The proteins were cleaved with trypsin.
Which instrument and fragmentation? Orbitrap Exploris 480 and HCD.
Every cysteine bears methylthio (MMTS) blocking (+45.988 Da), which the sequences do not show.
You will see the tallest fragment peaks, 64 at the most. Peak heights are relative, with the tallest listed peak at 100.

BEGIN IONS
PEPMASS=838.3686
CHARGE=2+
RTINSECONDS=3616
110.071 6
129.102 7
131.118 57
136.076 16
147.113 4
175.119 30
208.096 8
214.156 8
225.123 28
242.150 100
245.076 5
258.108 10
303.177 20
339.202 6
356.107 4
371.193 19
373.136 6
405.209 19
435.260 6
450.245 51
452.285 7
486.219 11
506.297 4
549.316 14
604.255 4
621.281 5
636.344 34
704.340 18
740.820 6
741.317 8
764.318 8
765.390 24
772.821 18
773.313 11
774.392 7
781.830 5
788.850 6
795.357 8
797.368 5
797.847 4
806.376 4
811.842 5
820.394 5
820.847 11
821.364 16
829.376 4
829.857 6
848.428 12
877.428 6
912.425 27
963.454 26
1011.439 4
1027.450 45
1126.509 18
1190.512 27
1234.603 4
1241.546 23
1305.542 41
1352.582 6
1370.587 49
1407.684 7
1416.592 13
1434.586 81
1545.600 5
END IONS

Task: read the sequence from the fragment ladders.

Precursor m/z 838.3686, charge 2+, neutral mass 1674.723 Da.

The y series is read from the C-terminus and starts from water plus a proton (19.018):
y1 175.119: +156.101 = R
y2 303.177: +128.058 = Q
y3 450.245: +147.068 = F
y4 549.316: +99.071 = V
y5 636.344: +87.028 = S
y6 765.390: +129.046 = E
y7 912.425: +147.035 = M(+15.99)
y8 1027.450: +115.025 = D
y9 1190.512: +163.062 = Y
y10 1305.542: +115.030 = D
y11 1434.586: +129.044 = E
From the last y ion to the whole peptide (MH+): 241.14 = perhaps L/I + Q (order unknown)

Start at 1.007 (a proton) and follow the b series from the N-terminus:
b2 242.150: +241.143 = perhaps L/I + Q (order unknown)
b3 371.193: +129.043 = E
b4 486.219: +115.026 = D
b6 764.318: +278.099 = perhaps D + Y, or F + M (order unknown)

Reading, N- to C-terminus: (241.143 Da)EDYDM(ox)ESVFQR (unresolved stretches are given as masses).

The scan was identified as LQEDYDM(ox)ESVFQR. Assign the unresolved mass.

241.143 = LQ (calculated 241.143)
Calculated mass 1674.720 Da; observed 1674.723 Da.

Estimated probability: 99%
Assigned peaks: 136.08 = imm(Y), 175.12 = y1+, 214.16 = a2+, 225.12 = b2-NH3+, 242.15 = b2+, 245.08 = ED internal, 258.11 = QE internal, 303.18 = y2+, 371.19 = b3+, 373.14 = QED internal, 450.25 = y3+, 486.22 = b4+, 549.32 = y4+, 636.34 = y5+, 764.32 = b6+, 765.39 = y6+, 772.82 = y12-H2O++, 773.31 = y12-NH3++, 781.83 = y12++, 829.86 = p-NH3++, 848.43 = y7-CH4SO+, 912.43 = y7+, 963.45 = y8-CH4SO+, 1027.45 = y8+, 1126.51 = y9-CH4SO+, 1190.51 = y9+, 1241.55 = y10-CH4SO+, 1305.54 = y10+, 1370.59 = y11-CH4SO+, 1434.59 = y11+, 1545.60 = y12-NH3+